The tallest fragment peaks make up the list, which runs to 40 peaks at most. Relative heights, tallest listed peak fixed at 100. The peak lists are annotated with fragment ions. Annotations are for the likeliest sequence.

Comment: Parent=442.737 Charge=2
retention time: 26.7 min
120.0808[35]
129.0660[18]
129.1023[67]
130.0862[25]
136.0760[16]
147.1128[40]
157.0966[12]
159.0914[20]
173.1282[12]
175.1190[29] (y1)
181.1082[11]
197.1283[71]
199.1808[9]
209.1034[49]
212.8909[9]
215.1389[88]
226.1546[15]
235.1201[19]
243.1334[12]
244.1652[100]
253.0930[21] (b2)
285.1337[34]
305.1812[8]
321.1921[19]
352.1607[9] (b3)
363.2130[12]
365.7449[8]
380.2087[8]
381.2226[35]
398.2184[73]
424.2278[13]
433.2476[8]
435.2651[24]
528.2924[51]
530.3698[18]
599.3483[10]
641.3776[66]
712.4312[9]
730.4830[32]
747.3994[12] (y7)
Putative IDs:
  HDVLSGTR (0.60)
Observed mass: 883.459 Da

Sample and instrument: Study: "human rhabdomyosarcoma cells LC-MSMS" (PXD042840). Sample organism: Homo sapiens. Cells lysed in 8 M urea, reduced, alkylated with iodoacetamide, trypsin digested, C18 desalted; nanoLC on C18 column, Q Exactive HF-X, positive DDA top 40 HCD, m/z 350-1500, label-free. The sample was digested using trypsin. For these spectra the fragmentation method was HCD.